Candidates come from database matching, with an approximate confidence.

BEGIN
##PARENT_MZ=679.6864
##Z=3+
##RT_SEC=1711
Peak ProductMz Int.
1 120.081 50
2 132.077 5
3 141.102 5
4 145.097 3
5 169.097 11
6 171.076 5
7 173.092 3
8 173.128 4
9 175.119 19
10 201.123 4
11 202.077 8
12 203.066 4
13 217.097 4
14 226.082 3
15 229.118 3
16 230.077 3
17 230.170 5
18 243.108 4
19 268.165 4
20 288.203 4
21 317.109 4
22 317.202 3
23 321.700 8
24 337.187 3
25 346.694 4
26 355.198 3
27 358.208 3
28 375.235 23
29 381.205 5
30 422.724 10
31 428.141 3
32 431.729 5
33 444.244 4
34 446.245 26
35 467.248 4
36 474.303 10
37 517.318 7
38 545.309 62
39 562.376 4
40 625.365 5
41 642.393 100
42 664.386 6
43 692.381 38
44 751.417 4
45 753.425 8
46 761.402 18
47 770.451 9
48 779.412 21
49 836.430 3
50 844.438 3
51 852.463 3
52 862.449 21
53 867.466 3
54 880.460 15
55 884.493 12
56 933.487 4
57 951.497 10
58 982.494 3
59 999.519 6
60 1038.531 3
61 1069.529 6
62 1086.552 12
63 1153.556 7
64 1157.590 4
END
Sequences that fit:
1. [TMT6plex]-SEVFSTASDNQPAVSIR [0.99]
Mods: a TMT 6/10/11-plex tag on the N-terminus; Mass error: -0.2 ppm; Share of listed intensity explained: 89%; Order not shown by the fragments: P12-A13
Interpreted peaks: {"F immonium": 120.081, "int PA-CO": 141.102, "int TA-CO": 145.097, "int PA": 169.097, "int TA": 173.092, "int SI-CO": 173.128, "y1": 175.119, "int SI": 201.123, "int SD": 203.066, "int EV": 229.118, "int DN": 230.077, "whole tag": 230.170, "int NQ": 243.108, "int PAV": 268.165, "y2": 288.203, "int SDN": 317.109, "b1": 317.202, "y6(2+)": 321.700, "int PAVS": 355.198, "y3-NH3": 358.208, "y3": 375.235, "b2": 446.245, "y4": 474.303, "a3": 517.318, "b3": 545.309, "y6-NH3": 625.365, "y6": 642.393, "a4": 664.386, "b4": 692.381, "a5": 751.417, "y7-NH3": 753.425, "b5-H2O": 761.402, "y7": 770.451, "b5": 779.412, "a6": 852.463, "b6-H2O": 862.449, "y8-NH3": 867.466, "b6": 880.460, "y8": 884.493, "b7-H2O": 933.487, "b7": 951.497, "y9-NH3": 982.494, "y9": 999.519, "b8": 1038.531, "y10-NH3": 1069.529, "y10": 1086.552, "b9": 1153.556, "y11": 1157.590}

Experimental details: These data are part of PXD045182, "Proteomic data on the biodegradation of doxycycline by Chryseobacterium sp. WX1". The sample originates from Chryseobacterium sp. P567. Experimental condition: strain: WX1; material: cells; time: 24 h; medium: doxycycline degradation medium. For digestion, trypsin was used. Mass spectrometer Orbitrap Exploris 480, fragmentation HCD.